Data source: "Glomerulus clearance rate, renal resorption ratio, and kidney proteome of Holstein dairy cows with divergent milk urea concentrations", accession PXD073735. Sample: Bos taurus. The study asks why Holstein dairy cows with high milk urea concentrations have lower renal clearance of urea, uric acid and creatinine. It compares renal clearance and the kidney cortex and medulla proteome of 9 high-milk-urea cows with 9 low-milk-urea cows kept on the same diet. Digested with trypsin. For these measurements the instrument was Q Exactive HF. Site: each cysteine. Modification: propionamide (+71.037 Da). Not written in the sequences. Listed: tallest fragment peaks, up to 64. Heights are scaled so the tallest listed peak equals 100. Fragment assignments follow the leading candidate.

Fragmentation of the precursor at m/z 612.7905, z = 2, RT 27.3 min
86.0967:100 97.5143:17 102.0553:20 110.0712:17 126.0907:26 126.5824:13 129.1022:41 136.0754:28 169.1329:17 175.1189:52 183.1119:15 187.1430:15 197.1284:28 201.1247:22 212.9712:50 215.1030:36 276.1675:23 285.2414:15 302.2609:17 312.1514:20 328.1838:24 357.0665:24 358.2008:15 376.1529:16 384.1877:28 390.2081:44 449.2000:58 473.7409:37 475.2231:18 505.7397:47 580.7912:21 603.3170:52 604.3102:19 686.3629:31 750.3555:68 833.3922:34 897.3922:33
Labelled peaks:
- imm. L/I, 86.0967
- y1, 175.1189
- b2, 215.1030
- y2, 276.1675
- b3, 328.1838
- DLM[Oxidation] internal, 376.1529
- y3, 390.2081
- y7++, 449.2000
- y8-CH4SO++, 473.7409
- b4, 475.2231
- y8++, 505.7397
- precursor-CH4SO++, 580.7912
- y5, 603.3170
- y6-CH4SO, 686.3629
- y6, 750.3555
- y7-CH4SO, 833.3922
- y7, 897.3922
Top hit: VDLM[Oxidation]M[Oxidation]NVNTR (confidence 99%)
Modifications: oxidation on M4 and oxidation on M5; Backbone bonds with an ion: 7 of 9; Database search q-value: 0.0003; Taxon: Bos taurus; Observed mass: 1223.566 Da